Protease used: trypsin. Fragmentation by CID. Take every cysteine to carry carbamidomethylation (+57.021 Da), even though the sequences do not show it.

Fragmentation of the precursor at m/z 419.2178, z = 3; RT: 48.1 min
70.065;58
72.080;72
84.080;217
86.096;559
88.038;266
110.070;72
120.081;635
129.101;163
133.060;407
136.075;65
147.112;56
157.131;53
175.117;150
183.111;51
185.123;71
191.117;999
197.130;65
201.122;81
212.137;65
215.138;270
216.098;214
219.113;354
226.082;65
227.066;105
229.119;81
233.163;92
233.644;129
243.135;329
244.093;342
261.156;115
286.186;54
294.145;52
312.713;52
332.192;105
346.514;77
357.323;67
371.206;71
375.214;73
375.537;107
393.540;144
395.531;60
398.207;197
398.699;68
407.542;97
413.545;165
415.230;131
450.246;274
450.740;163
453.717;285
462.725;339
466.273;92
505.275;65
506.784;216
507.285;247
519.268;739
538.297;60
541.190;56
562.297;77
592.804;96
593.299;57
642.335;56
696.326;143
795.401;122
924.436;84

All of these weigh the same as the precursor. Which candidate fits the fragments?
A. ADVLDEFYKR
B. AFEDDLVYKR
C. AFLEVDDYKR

C. Totals of matched b and y ions: 4 for A, 6 for B and 12 for C.

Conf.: confident, 99%
Identified fragments: 72.080 [Imm-V], 84.080 [Imm-K-17], 86.096 [Imm-L/I], 88.038 [Imm-D], 120.081 [Imm-F], 136.075 [Imm-Y], 175.117 [y1], 191.117 [a2], 201.122 [internal-EV-28], 215.138 [internal-LE-28], 219.113 [b2], 229.119 [internal-EV], 233.644 [y3^2], 243.135 [internal-LE], 286.186 [y2-17], 332.192 [b3], 346.514 [y8^3], 398.207 [y6^2], 413.545 [precursor-17^3], 453.717 [y7-18^2], 462.725 [y7^2], 466.273 [y3], 519.268 [y8^2], 592.804 [y9^2], 696.326 [y5], 795.401 [y6], 924.436 [y7]